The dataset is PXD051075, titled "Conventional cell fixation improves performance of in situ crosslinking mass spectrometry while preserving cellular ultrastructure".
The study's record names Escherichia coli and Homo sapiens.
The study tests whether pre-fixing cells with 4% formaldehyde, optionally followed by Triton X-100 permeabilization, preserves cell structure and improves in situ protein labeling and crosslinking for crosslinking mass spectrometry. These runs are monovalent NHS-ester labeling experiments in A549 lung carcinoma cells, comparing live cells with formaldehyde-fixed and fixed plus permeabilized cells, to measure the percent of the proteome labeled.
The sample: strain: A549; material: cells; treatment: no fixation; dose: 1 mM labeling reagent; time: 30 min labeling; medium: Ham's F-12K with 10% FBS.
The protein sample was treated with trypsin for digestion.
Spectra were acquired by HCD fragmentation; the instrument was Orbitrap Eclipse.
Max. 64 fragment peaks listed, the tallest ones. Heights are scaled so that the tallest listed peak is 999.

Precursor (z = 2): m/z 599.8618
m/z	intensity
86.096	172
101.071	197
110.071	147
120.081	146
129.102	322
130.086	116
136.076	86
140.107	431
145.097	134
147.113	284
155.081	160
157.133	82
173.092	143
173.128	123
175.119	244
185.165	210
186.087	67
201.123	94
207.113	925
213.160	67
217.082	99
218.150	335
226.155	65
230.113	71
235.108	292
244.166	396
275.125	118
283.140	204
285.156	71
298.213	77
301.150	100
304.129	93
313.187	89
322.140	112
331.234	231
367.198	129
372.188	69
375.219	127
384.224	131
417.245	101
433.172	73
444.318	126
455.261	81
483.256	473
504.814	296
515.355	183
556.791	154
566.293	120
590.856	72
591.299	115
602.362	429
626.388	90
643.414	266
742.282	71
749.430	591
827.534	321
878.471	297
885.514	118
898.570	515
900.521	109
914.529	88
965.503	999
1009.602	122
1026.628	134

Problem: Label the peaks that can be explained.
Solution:
y1: 147.113
y2: 218.150
y3: 331.234
y4: 444.318
y5: 515.355
y6: 643.414
y7: 827.534
y8: 898.570
y9: 1026.628
b2: 173.092
b3: 301.150
b4: 372.188
y1-H2O: 129.102
y1-NH3: 130.086
y2-NH3: 201.123
y6-NH3: 626.388
y9-NH3: 1009.602
b2-H2O: 155.081
b3-H2O: 283.140
a2: 145.097
precursor-H2O++: 590.856
internal ALL: 298.213
internal QAL: 313.187
internal QAK[+56.0262]: 384.224
internal AK[+56.0262]QA: 455.261
Imm-L/I: 86.096
Imm-Q: 101.071

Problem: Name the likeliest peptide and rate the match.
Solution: ATQAK[+56.0262]QALLAK, 0.90